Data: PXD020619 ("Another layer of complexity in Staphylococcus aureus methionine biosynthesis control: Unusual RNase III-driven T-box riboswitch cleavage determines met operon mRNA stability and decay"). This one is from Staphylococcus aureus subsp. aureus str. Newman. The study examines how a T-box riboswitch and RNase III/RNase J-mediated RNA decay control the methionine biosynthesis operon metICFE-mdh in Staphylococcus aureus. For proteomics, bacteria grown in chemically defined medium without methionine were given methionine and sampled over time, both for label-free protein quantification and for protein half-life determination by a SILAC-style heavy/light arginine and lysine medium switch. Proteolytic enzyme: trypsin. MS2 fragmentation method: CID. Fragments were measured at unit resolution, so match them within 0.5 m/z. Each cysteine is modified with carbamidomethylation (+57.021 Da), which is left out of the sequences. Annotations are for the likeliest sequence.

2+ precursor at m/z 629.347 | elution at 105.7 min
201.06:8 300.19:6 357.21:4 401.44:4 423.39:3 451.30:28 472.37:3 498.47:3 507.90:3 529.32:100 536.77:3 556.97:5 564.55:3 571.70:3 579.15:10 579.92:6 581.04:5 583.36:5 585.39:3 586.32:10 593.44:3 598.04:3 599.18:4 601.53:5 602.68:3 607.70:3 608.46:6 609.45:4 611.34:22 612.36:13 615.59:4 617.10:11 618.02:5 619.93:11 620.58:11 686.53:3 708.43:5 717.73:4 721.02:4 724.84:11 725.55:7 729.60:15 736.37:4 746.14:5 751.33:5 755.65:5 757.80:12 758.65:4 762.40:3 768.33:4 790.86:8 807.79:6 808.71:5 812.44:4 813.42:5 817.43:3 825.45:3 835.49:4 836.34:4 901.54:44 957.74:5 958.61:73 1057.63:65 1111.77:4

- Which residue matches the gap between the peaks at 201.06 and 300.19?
  Observed 99.13, residue mass 99.07, matched to valine (V).

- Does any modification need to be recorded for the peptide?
  The answer is no.

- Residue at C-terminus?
  The residue is lysine (K).

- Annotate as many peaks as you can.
  423.39,y3 +YIK
586.32,y4 +Y
901.54,y7 +PFA
451.30,y7^2+
958.61,y8 +G
1057.63,y9 +V
529.32,y9^2+
201.06,b2 +SI
300.19,b3 +V
357.21,b4 +G
601.53,b6 +PF
835.49,b8 +AY
1111.77,b10 +YI
583.36,b6-18
817.43,b8-18
620.58,prec-18^2+

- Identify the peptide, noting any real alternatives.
  SIVGPFAYYIK, probability 99%

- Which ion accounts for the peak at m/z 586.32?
  m/z 586.32 represents y4, namely the last 4 residues (YYIK), charge 1+.

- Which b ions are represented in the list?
  b2, b3, b4, b6, b8 and b10.

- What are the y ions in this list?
  y3, y4, y7, y8 and y9.

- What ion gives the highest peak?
  m/z 529.32 represents y9^2+, namely the last 9 residues (VGPFAYYIK), charge 2+.